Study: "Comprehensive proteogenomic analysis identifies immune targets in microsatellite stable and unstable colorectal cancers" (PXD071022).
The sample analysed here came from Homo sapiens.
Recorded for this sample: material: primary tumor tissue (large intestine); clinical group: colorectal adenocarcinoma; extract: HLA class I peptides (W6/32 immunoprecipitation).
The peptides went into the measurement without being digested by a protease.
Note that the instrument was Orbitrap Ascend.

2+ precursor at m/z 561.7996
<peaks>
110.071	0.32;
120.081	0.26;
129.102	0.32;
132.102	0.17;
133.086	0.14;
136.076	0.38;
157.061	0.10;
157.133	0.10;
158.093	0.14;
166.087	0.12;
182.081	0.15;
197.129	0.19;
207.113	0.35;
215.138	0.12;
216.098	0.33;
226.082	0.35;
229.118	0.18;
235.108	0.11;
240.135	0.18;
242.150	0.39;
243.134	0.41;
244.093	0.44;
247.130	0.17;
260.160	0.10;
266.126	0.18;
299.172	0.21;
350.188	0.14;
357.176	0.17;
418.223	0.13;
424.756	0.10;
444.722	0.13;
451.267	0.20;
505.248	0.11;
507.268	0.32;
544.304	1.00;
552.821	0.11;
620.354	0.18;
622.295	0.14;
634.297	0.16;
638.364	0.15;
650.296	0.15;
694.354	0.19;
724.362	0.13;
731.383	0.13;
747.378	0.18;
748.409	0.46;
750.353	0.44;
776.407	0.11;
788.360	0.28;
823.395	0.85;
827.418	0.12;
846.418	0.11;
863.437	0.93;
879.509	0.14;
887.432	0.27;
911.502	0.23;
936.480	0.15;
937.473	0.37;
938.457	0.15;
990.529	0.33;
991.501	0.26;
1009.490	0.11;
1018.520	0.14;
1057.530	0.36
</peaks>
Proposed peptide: NEIQHQLQL
Reliability: 99%
Alternative assignments: none found
Modifications: none; Molecular formula: C48H79N15O16; Calculated monoisotopic mass: 1121.5829 Da; Precursor error: +1.5 ppm; Share of listed intensity explained: 35%; Bond coverage: 7 of 8; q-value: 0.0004; Protein: EMILIN-1 (EMILIN1, Q9Y6C2); Location: 238-246; Measured neutral mass: 1121.585 Da; Residues the ladder does not order: N1-E2
Identified fragments:
ion	m/z
imm H	110.071
y_1	132.102
a_2	216.098
b_2-H2O	226.082
y_2-H2O	242.150
y_2-NH3	243.134
b_2	244.093
y_2	260.160
b_3	357.176
int IQHQ	507.268
b_5	622.295
y_5	638.364
b_6	750.353
b_7-NH3	846.418
b_7	863.437
y_7	879.509
y_8-H2O	990.529
b_8	991.501